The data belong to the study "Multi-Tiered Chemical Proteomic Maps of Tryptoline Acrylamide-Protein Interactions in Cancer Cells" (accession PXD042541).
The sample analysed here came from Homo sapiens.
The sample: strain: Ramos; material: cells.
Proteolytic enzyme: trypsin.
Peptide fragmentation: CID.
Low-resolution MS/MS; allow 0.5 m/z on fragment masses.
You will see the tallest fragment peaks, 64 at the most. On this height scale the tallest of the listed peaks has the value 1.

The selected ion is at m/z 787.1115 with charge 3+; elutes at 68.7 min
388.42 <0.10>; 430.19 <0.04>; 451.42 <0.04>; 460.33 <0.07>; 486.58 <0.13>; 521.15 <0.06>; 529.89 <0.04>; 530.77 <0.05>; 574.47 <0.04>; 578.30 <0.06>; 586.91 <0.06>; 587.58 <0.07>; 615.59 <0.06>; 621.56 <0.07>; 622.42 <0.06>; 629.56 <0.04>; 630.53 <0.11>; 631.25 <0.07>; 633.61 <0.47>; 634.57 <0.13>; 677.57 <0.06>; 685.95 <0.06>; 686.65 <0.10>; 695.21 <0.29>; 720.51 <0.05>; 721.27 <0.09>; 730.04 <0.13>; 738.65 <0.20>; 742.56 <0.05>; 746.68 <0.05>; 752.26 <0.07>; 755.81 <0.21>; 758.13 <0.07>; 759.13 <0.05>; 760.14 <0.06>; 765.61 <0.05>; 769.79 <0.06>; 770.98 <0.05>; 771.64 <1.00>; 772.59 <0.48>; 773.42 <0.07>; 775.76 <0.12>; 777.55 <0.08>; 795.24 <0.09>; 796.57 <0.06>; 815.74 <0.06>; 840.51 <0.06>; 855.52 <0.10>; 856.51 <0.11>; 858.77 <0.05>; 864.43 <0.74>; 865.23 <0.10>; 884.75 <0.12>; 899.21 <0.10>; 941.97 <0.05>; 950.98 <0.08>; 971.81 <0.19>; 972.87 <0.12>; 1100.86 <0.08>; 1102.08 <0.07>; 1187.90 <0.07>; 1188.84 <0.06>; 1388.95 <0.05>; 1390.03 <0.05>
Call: SLK[+304.2071]PGALSNSESIPTIDGLR 99%
PTMs: a TMTpro tag on K3
Mass error: +2.0 ppm
Intensity explained: 59%
Bonds covered: 8 of 19
Protein: STAM-binding protein (STAMBP, O95630)
Location: 236-255
Organism: Homo sapiens
Neutral mass: 2358.313 Da
Residues the ladder does not order: S1-K3, G5-A6, L7-N9, E11-S12, P14-I16, D17-R20
Marked peaks:
mz,ion
460.33,y4
771.64,y7 +PTI
884.75,y8 +I
1100.86,y10 +ES
1187.90,y11 +S
815.74,y16^2+
864.43,y17^2+ +P
633.61,b3 +SLK[+304.2071]
858.77,b6 +PGA
430.19,b6^2+
630.53,b10^2+
738.65,b12^2+ +ES
795.24,b13^2+ +I
950.98,b16^2+ +PTI
615.59,b3-18
486.58,b7^2+ or y9^2+
695.21,y13^2+ or b11^2+
971.81,y9 or b7
634.57,b3 13C
772.59,y7 13C
1188.84,y11 13C